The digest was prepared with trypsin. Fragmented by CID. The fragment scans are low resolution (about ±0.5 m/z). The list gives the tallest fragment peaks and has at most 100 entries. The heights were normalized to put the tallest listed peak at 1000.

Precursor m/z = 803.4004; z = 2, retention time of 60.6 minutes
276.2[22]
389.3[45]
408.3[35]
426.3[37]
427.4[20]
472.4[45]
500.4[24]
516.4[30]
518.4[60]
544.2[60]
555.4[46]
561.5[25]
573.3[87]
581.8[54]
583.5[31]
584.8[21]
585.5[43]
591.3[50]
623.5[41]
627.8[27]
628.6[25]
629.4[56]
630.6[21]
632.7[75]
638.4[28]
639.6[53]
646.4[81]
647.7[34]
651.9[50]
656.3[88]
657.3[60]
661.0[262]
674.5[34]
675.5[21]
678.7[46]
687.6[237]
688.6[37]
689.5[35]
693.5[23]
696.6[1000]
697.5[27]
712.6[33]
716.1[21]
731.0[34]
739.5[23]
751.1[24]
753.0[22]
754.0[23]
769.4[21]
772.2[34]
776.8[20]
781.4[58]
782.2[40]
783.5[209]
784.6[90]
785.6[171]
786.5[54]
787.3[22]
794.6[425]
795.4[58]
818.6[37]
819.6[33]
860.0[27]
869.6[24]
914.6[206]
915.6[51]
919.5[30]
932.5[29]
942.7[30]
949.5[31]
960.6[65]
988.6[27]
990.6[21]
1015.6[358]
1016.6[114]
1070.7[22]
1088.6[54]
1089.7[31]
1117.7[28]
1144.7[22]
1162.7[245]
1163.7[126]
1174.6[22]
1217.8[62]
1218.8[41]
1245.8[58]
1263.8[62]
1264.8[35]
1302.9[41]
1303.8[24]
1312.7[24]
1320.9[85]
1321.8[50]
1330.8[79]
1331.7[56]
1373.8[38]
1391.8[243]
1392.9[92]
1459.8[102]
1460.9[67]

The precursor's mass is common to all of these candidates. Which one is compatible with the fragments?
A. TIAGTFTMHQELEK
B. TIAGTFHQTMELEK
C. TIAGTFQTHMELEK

A, i.e. TIAGTFTMHQELEK. Matched fragment ions of the b and y series: 22 for A, 18 for B and 19 for C.

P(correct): 99%
What each peak is: 276.2 = y(2) | 389.3 = y(3) | 518.4 = y(4) | 646.4 = y(5) | 783.5 = y(6) | 914.6 = y(7) | 1015.6 = y(8) | 1162.7 = y(9) | 1263.8 = y(10) | 1320.9 = y(11) | 661.0 = y(11)²⁺ | 1391.8 = y(12) | 696.6 = y(12)²⁺ | 960.6 = b(9) | 1088.6 = b(10) | 1217.8 = b(11) | 1330.8 = b(12) | 1459.8 = b(13) | 500.4 = y(4)-H2O | 629.4 = y(5)-NH3 | 1144.7 = y(9)-H2O | 1245.8 = y(10)-H2O | 1373.8 = y(12)-H2O | 687.6 = y(12)-H2O²⁺ | 426.3 = b(5)-H2O | 674.5 = b(7)-H2O | 942.7 = b(9)-H2O | 1070.7 = b(10)-H2O | 1312.7 = b(12)-H2O | 794.6 = parent-H2O²⁺ | 630.6 = y(5)-NH3+i | 784.6 = y(6)+i | 915.6 = y(7)+i | 1016.6 = y(8)+i | 1089.7 = b(10)+i | 1163.7 = y(9)+i | 1218.8 = b(11)+i | 1264.8 = y(10)+i | 1321.8 = y(11)+i | 1331.7 = b(12)+i | 1392.9 = y(12)+i | 1460.9 = b(13)+i